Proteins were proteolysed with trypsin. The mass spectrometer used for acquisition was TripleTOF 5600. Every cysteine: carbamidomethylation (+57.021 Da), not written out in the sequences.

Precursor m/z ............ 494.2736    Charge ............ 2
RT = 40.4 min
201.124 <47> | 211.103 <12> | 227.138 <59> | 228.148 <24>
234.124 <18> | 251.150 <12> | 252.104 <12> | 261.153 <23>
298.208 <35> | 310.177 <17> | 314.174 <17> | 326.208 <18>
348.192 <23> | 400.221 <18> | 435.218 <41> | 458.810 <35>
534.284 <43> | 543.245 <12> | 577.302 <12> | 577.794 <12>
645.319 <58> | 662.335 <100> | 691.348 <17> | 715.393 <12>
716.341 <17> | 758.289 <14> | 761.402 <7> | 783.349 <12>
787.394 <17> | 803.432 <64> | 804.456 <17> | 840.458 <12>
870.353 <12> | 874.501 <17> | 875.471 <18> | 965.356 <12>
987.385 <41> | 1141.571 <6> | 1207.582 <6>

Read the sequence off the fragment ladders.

The precursor ion at m/z 494.2736 carries charge 2+, so its neutral mass is 986.533 Da.

Beginning at water plus a proton (19.018), read the y ions from the C-terminus:
y2 261.153: +242.135 = a gap, perhaps E + L/I, or K + N
y3 348.192: +87.039 = S
y4 435.218: +87.026 = S
y5 534.284: +99.066 = V
y6 662.335: +128.051 = Q
y7 761.402: +99.067 = V
y8 874.501: +113.099 = L/I
From the final y ion to the whole peptide (MH+): 113.04 = A with the terminal +42.01

b ions: N-terminus first, starting mass one proton (1.007):
b? 227.138: +226.131 = a gap of unknown composition
b? 326.208: +99.070 = V

So far the sequence reads [Acetyl]-ALVQVSS<242.135>, with masses in place of the unread parts. Mass does not tell L from I, so L stands for either.

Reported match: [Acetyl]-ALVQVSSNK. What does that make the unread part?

242.135 Da is NK, whose residues add up to 242.138.
Calculated mass 986.540 Da; observed 986.533 Da.

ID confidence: 99%
Annotation:
* 227.138 = b2
* 261.153 = y2
* 298.208 = a3
* 326.208 = b3
* 348.192 = y3
* 435.218 = y4
* 534.284 = y5
* 645.319 = y6-NH3
* 662.335 = y6
* 761.402 = y7
* 874.501 = y8